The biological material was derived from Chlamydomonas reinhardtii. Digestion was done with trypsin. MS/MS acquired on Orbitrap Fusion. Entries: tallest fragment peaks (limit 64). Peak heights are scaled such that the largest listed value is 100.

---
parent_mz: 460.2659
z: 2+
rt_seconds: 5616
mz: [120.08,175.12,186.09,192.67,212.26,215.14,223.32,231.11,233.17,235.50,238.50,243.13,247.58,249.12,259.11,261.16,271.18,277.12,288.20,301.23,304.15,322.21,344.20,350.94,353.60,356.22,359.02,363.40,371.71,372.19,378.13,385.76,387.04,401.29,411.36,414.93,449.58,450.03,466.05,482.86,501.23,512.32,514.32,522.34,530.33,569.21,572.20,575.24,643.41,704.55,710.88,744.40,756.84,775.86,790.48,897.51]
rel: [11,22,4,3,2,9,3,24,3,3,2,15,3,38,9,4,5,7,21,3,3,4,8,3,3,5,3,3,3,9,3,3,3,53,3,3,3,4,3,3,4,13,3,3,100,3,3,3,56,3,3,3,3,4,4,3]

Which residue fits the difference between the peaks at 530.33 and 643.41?
The match is leucine or isoleucine (L/I): gap 113.08, residue mass 113.08.

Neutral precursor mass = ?
From (m/z − 1.00728) × 2 we get 918.517 Da.

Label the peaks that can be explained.
175.12 = y1 +R; 288.20 = y2 +L; 401.29 = y3 +L; 530.33 = y4 +E; 643.41 = y5 +I; 322.21 = y5++; 790.48 = y6 +F; 277.12 = b2 +EF; 271.18 = y2-NH3; 512.32 = y4-H2O; 259.11 = b2-H2O; 372.19 = b3-H2O; 501.23 = b4-H2O; 249.12 = a2; 215.14 = internal IE-CO; 233.17 = internal FI-CO; 243.13 = internal IE; 261.16 = internal FI; 356.22 = internal IEL; 120.08 = imm. F

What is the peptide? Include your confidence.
{"EFIELLR": 0.99}